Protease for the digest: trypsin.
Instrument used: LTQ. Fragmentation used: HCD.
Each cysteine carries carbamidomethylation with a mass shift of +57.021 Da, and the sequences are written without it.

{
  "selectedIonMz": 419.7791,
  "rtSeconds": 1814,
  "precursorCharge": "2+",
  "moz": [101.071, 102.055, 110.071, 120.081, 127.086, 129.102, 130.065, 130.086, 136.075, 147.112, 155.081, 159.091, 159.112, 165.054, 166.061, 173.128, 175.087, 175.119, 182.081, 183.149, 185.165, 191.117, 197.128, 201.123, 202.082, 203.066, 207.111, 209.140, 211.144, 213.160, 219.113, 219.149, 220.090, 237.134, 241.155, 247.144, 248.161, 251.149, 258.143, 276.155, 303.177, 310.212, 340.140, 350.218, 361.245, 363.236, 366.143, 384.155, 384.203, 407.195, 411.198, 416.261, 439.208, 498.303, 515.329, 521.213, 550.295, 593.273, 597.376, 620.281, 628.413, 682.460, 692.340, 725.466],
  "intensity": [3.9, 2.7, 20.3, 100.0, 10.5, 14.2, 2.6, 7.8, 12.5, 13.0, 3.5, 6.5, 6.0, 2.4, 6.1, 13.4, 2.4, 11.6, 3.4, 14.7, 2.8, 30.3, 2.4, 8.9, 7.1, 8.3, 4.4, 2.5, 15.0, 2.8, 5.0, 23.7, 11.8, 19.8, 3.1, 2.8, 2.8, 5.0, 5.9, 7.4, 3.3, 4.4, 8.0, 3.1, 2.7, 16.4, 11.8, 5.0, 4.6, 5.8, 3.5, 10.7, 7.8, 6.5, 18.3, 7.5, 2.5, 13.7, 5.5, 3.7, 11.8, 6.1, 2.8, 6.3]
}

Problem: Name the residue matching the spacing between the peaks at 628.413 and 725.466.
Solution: It works out to 97.053, which fits proline (P) (residue mass 97.053).

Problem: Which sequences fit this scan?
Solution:
1. IPLVIAGR - 99%

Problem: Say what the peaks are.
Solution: 175.119 [y1] | 303.177 [y3] | 416.261 [y4] | 515.329 [y5] | 628.413 [y6] | 725.466 [y7] | 363.236 [y7++] | 211.144 [b2] | 498.303 [y5-NH3] | 183.149 [a2]

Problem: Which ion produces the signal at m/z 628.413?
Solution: The peak at m/z 628.413 is the ion y6, which here means the last 6 residues (LVIAGR), charge 1+.

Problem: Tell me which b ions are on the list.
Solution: b2.

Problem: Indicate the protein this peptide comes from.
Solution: UDP-glucose 4-epimerase 5 (UGE5, Q9SN58), residues 290 to 297; it is shared, with other genes numbering 4.